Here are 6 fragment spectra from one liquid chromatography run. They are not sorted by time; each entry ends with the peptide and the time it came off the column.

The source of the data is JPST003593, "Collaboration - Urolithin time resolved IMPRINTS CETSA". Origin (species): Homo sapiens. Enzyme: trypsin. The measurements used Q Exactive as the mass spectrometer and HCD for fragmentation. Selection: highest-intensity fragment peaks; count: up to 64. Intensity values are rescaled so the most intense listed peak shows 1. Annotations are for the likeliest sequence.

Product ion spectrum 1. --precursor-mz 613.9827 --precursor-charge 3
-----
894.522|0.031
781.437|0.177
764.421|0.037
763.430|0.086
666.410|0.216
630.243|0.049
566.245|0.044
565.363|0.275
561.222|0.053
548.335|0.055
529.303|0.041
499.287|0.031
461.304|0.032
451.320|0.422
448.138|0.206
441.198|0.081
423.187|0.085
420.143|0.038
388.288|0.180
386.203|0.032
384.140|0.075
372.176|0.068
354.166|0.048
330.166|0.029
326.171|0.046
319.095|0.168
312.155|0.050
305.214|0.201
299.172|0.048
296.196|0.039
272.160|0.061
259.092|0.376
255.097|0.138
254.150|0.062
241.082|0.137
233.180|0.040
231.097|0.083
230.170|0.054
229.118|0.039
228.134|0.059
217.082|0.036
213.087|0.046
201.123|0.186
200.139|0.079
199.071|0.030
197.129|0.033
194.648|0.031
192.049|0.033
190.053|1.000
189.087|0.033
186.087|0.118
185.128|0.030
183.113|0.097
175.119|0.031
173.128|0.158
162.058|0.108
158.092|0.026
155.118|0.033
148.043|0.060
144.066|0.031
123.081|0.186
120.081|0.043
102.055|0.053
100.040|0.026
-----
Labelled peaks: 451.32 -> y1 | 565.36 -> y2 | 666.41 -> y3 | 781.44 -> y4 | 894.52 -> y5 | 190.05 -> b1 | 319.10 -> b2 | 448.14 -> b3 | 561.22 -> b4 | 548.34 -> y2-17 | 763.43 -> y4-18 | 255.10 -> b2-64 | 384.14 -> b3-64 | 630.24 -> b5-18 | 162.06 -> a1 | 420.14 -> a3 | 158.09 -> internal AN-28 | 173.13 -> internal IS-28 | 183.11 -> internal IS-18 | 185.13 -> internal LA | 186.09 -> internal AN | 189.09 -> internal DT-28 | 199.07 -> internal DT-18 | 200.14 -> internal NL-28 | 201.12 -> internal IS | 217.08 -> internal DT | 228.13 -> internal NL | 229.12 -> internal LD | 231.10 -> internal EE-28 | 241.08 -> internal EE-18 | 254.15 -> internal SLA-18 | 259.09 -> internal EE | 272.16 -> internal SLA | 299.17 -> internal LAN | 312.16 -> internal EIS-18 | 330.17 -> internal EIS | 354.17 -> internal EEI-18 | 372.18 -> internal EEI | 386.20 -> internal SLAN | 102.06 -> E immonium | 305.21 -> cleaved tag
Best match: (ac)-M(ox)EEISLANLDTNK(tmtpro)
Confidence: very strong, 99%
Eluted at 60.6 min

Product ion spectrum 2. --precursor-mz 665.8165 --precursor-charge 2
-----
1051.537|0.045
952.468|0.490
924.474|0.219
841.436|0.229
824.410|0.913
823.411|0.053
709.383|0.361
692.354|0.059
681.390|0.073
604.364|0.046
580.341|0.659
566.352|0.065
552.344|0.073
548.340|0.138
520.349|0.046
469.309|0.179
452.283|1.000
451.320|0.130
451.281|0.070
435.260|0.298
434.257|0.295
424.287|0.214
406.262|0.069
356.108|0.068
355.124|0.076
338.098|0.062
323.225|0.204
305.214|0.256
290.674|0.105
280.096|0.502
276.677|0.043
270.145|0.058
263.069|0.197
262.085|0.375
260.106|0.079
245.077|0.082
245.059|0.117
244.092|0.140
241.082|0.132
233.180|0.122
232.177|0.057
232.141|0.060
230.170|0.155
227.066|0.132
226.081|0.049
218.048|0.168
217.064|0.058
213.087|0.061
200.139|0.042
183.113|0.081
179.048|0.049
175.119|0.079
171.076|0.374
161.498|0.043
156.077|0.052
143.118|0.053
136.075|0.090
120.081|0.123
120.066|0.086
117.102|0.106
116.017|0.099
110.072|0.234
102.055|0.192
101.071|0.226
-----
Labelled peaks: 120.07 -> y1 | 280.10 -> y2 | 452.28 -> b1 | 580.34 -> b2 | 709.38 -> b3 | 824.41 -> b4 | 952.47 -> b5 | 1051.54 -> b6 | 102.06 -> y1-18 | 262.09 -> y2-18 | 692.35 -> b3-17 | 424.29 -> a1 | 552.34 -> a2 | 681.39 -> a3 | 924.47 -> a5 | 227.07 -> internal ED-18 | 244.09 -> internal DQ | 245.08 -> internal ED | 260.11 -> internal VC(cam) | 101.07 -> Q immonium | 120.08 -> F immonium | 305.21 -> cleaved tag
Best match: (tmtpro)-FQEDQVC(cam)T
Confidence: very strong, 99%
Eluted at 45.3 min

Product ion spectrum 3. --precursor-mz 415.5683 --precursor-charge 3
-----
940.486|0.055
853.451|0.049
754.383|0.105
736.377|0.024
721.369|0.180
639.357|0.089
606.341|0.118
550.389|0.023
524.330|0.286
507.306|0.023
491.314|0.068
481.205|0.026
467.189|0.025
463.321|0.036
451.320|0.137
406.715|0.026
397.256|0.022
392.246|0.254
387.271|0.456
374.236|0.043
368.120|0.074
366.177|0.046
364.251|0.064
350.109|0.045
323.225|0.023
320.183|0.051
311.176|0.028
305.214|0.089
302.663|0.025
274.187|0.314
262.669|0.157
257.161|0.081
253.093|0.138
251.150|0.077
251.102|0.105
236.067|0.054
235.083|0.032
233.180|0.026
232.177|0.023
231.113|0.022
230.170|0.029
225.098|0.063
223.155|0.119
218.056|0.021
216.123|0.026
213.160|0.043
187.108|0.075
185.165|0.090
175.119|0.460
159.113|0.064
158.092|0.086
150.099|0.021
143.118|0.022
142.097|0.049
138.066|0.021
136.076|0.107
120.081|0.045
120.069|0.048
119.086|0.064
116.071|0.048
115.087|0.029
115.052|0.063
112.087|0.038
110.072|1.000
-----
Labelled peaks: 175.12 -> y1 | 274.19 -> y2 | 387.27 -> y3 | 524.33 -> y4 | 262.67 -> y4^2+ | 639.36 -> y5 | 320.18 -> y5^2+ | 754.38 -> y6 | 853.45 -> y7 | 392.25 -> b1 | 491.31 -> b2 | 606.34 -> b3 | 721.37 -> b4 | 158.09 -> y1-17 | 257.16 -> y2-17 | 507.31 -> y4-17 | 311.18 -> y5-18^2+ | 736.38 -> y6-18 | 364.25 -> a1 | 463.32 -> a2 | 185.17 -> internal IV-28 | 213.16 -> internal IV | 223.16 -> internal HI-28 | 225.10 -> internal DH-28 | 251.15 -> internal HI | 253.09 -> internal DH | 366.18 -> internal DHI | 368.12 -> internal DDH | 467.19 -> internal VDDH | 481.21 -> internal DDHI | 110.07 -> H immonium | 112.09 -> R-17 immonium | 305.21 -> cleaved tag
Best match: (tmtpro)-SVDDHIVR
Confidence: very strong, 99%
Eluted at 29.1 min

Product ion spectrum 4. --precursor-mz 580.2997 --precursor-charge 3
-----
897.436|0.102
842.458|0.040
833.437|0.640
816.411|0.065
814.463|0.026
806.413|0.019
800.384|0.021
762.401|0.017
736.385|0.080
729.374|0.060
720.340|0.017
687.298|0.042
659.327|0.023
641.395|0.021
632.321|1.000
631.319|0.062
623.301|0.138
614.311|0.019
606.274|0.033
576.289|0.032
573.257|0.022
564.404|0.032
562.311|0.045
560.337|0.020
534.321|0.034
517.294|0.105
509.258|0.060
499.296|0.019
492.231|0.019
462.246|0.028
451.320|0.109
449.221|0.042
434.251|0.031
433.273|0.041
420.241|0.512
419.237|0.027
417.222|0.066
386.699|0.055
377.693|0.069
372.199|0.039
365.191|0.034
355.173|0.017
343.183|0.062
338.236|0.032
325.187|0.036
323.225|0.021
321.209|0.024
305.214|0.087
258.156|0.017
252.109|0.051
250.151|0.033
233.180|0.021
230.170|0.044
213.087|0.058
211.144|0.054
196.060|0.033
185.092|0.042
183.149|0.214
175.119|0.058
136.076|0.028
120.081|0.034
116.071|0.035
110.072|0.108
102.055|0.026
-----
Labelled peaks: 175.12 -> y1 | 573.26 -> y4 | 687.30 -> y5 | 800.38 -> y6 | 897.44 -> y7 | 449.22 -> y7^2+ | 420.24 -> b1 | 517.29 -> b2 | 632.32 -> b3 | 729.37 -> b4 | 842.46 -> b5 | 258.16 -> y2-64 | 372.20 -> y3-64 | 509.26 -> y4-64 | 623.30 -> y5-64 | 736.39 -> y6-64 | 833.44 -> y7-64 | 417.22 -> y7-64^2+ | 614.31 -> b3-18 | 814.46 -> a5 | 183.15 -> internal PI-28 | 185.09 -> internal PD-28 | 211.14 -> internal PI | 213.09 -> internal PD | 252.11 -> internal NH | 325.19 -> internal PLN | 365.19 -> internal LNH | 462.25 -> internal PLNH | 576.29 -> internal PLNHN | 110.07 -> H immonium | 305.21 -> cleaved tag
Best match: (tmtpro)-DPDPIPLNHNM(ox)R
Confidence: very strong, 99%
Eluted at 35.1 min

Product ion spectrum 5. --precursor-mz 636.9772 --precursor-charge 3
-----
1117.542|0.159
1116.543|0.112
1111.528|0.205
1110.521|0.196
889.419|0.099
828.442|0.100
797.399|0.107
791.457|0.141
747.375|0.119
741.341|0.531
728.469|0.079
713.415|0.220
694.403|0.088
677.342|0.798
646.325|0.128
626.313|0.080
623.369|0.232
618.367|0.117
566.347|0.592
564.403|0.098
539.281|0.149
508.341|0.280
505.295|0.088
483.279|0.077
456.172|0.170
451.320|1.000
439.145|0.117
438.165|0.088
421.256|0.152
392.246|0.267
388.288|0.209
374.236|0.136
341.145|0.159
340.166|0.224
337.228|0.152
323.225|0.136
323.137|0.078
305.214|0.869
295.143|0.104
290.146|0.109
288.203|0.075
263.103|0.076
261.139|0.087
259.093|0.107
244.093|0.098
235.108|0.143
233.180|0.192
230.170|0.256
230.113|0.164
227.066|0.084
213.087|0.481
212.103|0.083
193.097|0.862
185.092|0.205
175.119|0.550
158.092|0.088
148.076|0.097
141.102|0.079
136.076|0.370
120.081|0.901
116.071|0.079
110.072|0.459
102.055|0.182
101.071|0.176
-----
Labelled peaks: 451.32 -> y1 | 566.35 -> y2 | 713.42 -> y3 | 828.44 -> y4 | 392.25 -> b1 | 539.28 -> b2 | 626.31 -> b3 | 741.34 -> b4 | 677.34 -> b4-64 | 889.42 -> b6-64 | 341.15 -> internal PDQ | 456.17 -> internal DPDQ | 101.07 -> Q immonium | 120.08 -> F immonium | 305.21 -> cleaved tag
Best match: (tmtpro)-SM(ox)SDPDQDFDK(tmtpro)
Confidence: very strong, 99%
Eluted at 39.6 min

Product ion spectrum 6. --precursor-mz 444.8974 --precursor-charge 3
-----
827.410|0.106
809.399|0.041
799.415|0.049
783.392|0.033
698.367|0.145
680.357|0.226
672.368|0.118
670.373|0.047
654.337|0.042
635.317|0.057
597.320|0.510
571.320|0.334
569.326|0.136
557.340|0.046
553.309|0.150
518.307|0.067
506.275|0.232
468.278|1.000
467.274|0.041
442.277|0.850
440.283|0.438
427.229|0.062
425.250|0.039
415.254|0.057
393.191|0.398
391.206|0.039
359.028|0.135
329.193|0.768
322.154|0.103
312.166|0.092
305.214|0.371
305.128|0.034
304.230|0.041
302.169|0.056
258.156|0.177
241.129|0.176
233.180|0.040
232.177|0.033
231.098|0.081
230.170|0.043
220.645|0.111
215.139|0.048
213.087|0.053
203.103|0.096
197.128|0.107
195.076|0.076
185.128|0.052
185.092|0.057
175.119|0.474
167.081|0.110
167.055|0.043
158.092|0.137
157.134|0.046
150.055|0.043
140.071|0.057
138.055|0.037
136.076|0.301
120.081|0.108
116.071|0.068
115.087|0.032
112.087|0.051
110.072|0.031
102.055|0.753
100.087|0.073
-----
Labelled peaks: 175.12 -> y1 | 322.15 -> y2 | 393.19 -> y3 | 506.28 -> y4 | 635.32 -> y5 | 468.28 -> b1 | 597.32 -> b2 | 698.37 -> b3 | 827.41 -> b4 | 158.09 -> y1-17 | 258.16 -> y2-64 | 305.13 -> y2-17 | 329.19 -> y3-64 | 442.28 -> y4-64 | 571.32 -> y5-64 | 672.37 -> y6-64 | 680.36 -> b3-18 | 809.40 -> b4-18 | 440.28 -> a1 | 569.33 -> a2 | 670.37 -> a3 | 799.42 -> a4 | 157.13 -> internal LA-28 | 185.13 -> internal LA | 203.10 -> internal ET-28 | 213.09 -> internal ET-18 | 231.10 -> internal ET | 102.06 -> E immonium | 112.09 -> R-17 immonium | 136.08 -> Y immonium | 305.21 -> cleaved tag
Best match: (tmtpro)-YETELAM(ox)R
Confidence: very strong, 99%
Eluted at 36.9 min